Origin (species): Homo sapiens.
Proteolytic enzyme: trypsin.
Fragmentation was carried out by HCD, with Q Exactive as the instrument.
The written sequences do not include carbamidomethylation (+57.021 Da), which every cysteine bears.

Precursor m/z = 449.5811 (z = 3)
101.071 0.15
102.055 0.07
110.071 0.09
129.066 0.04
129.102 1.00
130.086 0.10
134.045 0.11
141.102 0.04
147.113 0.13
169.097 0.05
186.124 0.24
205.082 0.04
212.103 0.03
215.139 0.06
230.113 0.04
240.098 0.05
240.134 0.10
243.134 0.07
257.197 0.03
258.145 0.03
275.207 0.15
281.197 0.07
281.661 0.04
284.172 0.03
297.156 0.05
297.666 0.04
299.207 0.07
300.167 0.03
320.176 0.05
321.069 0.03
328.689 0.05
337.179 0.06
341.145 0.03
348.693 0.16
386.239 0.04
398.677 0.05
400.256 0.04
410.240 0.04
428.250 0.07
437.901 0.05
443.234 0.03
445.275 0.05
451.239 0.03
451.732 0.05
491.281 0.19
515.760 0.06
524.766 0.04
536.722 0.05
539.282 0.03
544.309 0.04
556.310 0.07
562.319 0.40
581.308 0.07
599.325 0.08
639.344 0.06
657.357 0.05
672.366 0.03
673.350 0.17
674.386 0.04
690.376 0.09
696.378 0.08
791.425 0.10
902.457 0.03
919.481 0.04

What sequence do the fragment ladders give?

The precursor is at m/z 449.5811, its charge is 3+, and its neutral mass is 1345.721 Da.

The y-ion series, read from the C-terminus, with a start of 19.018 (water plus a proton):
y1 147.113: +128.095 = K
y2 275.207: +128.094 = K
y4 491.281: +216.074 = a gap (could be D + T, or E + S, in either order)
y5 562.319: +71.038 = A
y6 690.376: +128.057 = Q
y7 791.425: +101.049 = T
y8 919.481: +128.056 = Q
Last y ion to whole peptide (MH+): 427.25 = a stretch of undetermined residues

From a start of one proton (1.007), the b ions read from the N-terminal end:
b2 186.124: +185.117 = a gap (could be G + K, in either order)
b3 299.207: +113.083 = L/I
b4 428.250: +129.043 = E
b5 556.310: +128.060 = Q
b6 657.357: +101.047 = T

The steps fix <gap 185.117>LEQTQA<gap 216.074>KK, where a mass stands for residues that they leave open. Read L as L or I.

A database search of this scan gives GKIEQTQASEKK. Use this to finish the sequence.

Gap 185.117 -> GK (185.116)
Gap 216.074 -> SE (216.075)
The peptide's calculated mass is 1345.720 Da.

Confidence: high, 99%
Labelled peaks: 147.113 y1; 275.207 y2; 491.281 y4; 562.319 y5; 281.661 y5²⁺; 690.376 y6; 791.425 y7; 919.481 y8; 524.766 y9²⁺; 581.308 y10²⁺; 186.124 b2; 299.207 b3; 428.250 b4; 556.310 b5; 657.357 b6; 129.102 y1-H2O; 130.086 y1-NH3; 257.197 y2-H2O; 386.239 y3-H2O; 544.309 y5-H2O; 672.366 y6-H2O; 673.350 y6-NH3; 337.179 y6-NH3²⁺; 902.457 y8-NH3; 451.239 y8-H2O²⁺; 451.732 y8-NH3²⁺; 515.760 y9-H2O²⁺; 169.097 b2-NH3; 281.197 b3-H2O; 141.102 b3-H2O²⁺; 410.240 b4-H2O; 539.282 b5-NH3; 639.344 b6-H2O; 320.176 b6-H2O²⁺; 400.256 a4; 212.103 int QT-H2O; 215.139 int IE-CO; 230.113 int QT; 240.134 int EK-H2O; 243.134 int IE; 258.145 int EK; 101.071 Imm-Q; 102.055 Imm-E